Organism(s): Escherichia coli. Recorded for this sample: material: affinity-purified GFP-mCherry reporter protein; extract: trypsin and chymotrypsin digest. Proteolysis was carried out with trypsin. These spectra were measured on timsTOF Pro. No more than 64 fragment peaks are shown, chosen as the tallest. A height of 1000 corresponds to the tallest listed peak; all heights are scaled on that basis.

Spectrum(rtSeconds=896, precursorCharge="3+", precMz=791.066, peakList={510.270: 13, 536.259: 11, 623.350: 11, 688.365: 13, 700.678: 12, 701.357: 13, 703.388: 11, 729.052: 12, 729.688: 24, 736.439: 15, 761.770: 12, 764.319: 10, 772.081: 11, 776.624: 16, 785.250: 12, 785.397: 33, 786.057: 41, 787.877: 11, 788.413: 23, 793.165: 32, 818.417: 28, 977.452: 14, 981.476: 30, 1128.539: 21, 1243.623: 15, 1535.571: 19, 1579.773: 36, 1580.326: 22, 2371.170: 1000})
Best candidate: ALSHTLLMFDNFYDVEEKAK
Est. probability: 0.90
PTMs: none | Elemental formula: C108H163N25O33S | Calculated monoisotopic mass: 2370.1566 Da | Intensity explained: 12% | Backbone bonds with an ion: 7 of 19 | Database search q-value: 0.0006 | Organism: Escherichia coli | Observed mass: 2370.176 Da | Order not shown by the fragments: A1-T5, M8-N11, V15-K20
What each peak is: b5 510.270, b6 623.350, y6 703.388, b7 736.439, prec-NH3 3+ 785.397, y7 818.417, y8 981.476, y9 1128.539, b11 1243.623